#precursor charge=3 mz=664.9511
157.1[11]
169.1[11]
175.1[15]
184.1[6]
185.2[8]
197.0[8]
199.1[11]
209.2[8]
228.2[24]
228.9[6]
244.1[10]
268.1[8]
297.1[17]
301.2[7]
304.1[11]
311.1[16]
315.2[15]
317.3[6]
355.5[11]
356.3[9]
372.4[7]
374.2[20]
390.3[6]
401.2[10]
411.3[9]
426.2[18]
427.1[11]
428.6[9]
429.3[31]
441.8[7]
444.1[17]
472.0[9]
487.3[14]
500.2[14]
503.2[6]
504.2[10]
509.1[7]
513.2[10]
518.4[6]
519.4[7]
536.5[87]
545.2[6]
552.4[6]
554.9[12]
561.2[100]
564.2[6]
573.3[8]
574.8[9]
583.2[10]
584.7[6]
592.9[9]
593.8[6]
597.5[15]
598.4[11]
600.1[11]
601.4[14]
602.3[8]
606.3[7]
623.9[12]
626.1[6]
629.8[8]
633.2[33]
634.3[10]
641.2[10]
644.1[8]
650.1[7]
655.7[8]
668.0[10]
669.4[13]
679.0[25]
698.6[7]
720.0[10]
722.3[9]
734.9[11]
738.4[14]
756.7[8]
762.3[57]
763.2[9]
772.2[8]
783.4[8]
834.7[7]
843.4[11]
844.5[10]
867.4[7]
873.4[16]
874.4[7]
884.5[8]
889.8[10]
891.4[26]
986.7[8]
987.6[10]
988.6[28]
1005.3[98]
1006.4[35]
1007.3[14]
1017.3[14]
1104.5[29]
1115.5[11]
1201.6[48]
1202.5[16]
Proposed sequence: [+42.0106]-ANSESSSSPVNEEENSQR
Probability correct: 0.99
Modifications: acetylation on the N-terminus | Molecular formula: C76H121N25O38 | Calculated mass: 1991.8304 Da | Precursor error: +0.5 ppm | Share of listed intensity explained: 37% | Backbone bonds with an ion: 12 of 17 | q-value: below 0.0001 | Neutral mass: 1991.831 Da | Residues the ladder does not order: A1-N2, S16-Q17
Identified fragments:
  1005.3 y8
  762.3 y6
  1201.6 y10
  1006.4 y8 13C
  633.2 y5
  1104.5 y9
  891.4 y7
  228.2 b2
  426.2 b4-H2O
  297.1 b3-H2O
  444.1 b4
  873.4 y7-H2O
  1202.5 y10 13C
  315.2 b3
  175.1 y1
  487.3 y4-NH3
  601.4 y10++
  157.1 y1-H2O
  513.2 b5-H2O
  504.2 y4
  634.3 y5 13C
  763.2 y6 13C
  317.3 y5++
  390.3 y3

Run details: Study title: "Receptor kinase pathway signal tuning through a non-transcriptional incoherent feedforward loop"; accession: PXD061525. The specimen is from Arabidopsis thaliana. Sample conditions: treatment: CLE45 peptide; material: roots; dose: 20 nM; time: 3 h treatment; extract: anti-GFP immunoprecipitate, gel lane 15-250 kDa. The proteins were cleaved with trypsin. The instrument used was Orbitrap Fusion. Fragment tolerance: 0.5 m/z.